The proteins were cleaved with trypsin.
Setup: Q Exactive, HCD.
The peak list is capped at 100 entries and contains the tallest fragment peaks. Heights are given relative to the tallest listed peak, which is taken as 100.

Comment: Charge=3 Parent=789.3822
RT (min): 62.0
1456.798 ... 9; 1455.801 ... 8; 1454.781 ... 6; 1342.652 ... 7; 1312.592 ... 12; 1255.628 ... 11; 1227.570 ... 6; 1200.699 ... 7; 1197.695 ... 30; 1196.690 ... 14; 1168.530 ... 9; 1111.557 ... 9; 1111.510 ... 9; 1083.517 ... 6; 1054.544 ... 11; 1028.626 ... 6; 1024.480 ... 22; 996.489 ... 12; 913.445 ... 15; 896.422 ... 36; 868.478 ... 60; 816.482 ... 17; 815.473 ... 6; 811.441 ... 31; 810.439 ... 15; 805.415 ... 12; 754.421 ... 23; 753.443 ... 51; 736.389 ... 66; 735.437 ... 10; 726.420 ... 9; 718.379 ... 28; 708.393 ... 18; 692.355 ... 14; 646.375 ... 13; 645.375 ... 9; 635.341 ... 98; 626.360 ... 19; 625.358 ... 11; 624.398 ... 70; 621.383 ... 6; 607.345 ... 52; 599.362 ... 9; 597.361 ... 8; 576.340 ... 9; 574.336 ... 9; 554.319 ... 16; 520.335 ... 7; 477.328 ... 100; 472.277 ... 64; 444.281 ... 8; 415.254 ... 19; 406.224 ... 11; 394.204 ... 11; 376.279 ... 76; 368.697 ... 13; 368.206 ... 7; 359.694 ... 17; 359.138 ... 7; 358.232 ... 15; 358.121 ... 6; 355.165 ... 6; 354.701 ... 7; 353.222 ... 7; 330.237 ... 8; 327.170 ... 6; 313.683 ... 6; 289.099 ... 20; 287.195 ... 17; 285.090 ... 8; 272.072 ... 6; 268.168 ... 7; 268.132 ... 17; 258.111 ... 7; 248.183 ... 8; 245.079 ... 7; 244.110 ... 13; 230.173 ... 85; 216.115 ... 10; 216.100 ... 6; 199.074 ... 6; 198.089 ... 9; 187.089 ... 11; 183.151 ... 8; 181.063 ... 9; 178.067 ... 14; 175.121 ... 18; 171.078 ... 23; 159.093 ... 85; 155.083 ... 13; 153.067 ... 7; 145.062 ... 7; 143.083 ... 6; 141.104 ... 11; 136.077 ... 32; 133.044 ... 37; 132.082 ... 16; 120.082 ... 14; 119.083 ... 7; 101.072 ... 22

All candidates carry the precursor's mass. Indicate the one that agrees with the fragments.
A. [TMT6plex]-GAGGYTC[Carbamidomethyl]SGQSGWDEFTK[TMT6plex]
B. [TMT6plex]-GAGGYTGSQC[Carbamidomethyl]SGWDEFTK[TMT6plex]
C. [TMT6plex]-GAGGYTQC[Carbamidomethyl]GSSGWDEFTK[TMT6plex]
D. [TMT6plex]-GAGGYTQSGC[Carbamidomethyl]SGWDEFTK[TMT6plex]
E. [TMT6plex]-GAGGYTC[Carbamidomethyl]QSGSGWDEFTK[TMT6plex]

Answer: E

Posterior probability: 99%
Interpreted peaks: 101.072 is imm(Q), 120.082 is imm(F), 133.044 is imm(C(cam)), 136.077 is imm(Y), 145.062 is int. SG, 159.093 is imm(W), 198.089 is int. QS-H2O, 216.100 is int. QS, 216.115 is int. GW-CO, 230.173 is whole tag, 244.110 is int. GW, 245.079 is int. DE, 287.195 is b1, 289.099 is int. C[Carbamidomethyl]Q, 330.237 is a2, 358.232 is b2, 359.138 is int. GWD, 376.279 is y1, 415.254 is b3, 444.281 is a4, 472.277 is b4, 477.328 is y2, 607.345 is a5, 624.398 is y3, 635.341 is b5, 708.393 is a6, 718.379 is b6-H2O, 735.437 is y4-H2O, 736.389 is b6, 753.443 is y4, 868.478 is y5, 896.422 is b7, 996.489 is a8, 1024.480 is b8, 1054.544 is y6, 1083.517 is a9, 1111.510 is b9, 1168.530 is b10, 1255.628 is y9, 1312.592 is b12, 1342.652 is y10